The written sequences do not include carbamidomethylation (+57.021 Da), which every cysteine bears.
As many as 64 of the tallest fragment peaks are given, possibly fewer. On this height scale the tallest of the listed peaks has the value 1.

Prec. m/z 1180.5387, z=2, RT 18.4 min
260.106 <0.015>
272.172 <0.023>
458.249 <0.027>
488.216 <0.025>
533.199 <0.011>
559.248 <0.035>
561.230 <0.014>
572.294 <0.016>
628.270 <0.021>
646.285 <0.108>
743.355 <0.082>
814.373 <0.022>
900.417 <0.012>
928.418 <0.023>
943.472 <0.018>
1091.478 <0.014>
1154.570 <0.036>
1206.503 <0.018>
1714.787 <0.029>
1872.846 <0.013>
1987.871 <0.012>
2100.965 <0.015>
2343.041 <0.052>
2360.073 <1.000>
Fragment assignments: [(2360.073, "precursor+"), (646.285, "b6+"), (743.355, "y6+"), (1154.570, "y10+"), (559.248, "b5+"), (1714.787, "y15+"), (458.249, "y3+"), (488.216, "b4+"), (928.418, "b9+"), (272.172, "y2+"), (814.373, "b8+"), (628.270, "b6-H2O+"), (943.472, "y8+"), (1206.503, "b11+"), (572.294, "y4+"), (260.106, "b2+"), (2100.965, "y19+"), (561.230, "int(PANYD)"), (1091.478, "b10+"), (1872.846, "y17+"), (1987.871, "y18+"), (900.417, "a9+")]
ID: MQIDASPANYDPNSIGNNWPR
Probability: 99%
Modifications: none
Molecular formula: C101H150N30O34S
Matched intensity: 96%
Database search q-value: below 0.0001

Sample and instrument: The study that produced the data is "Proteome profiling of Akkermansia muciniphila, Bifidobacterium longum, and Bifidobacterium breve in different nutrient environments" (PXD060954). Taxonomy: Akkermansia muciniphila ATCC BAA-835. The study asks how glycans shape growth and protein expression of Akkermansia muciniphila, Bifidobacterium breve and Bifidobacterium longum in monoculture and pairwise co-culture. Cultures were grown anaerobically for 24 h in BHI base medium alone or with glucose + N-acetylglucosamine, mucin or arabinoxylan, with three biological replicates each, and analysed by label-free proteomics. Sample details: strain: ATCC BAA-835; treatment: monoculture; medium: BHI base medium; material: cell pellet; time: 24 h. The proteins were cleaved with trypsin. Instrument: timsTOF Pro.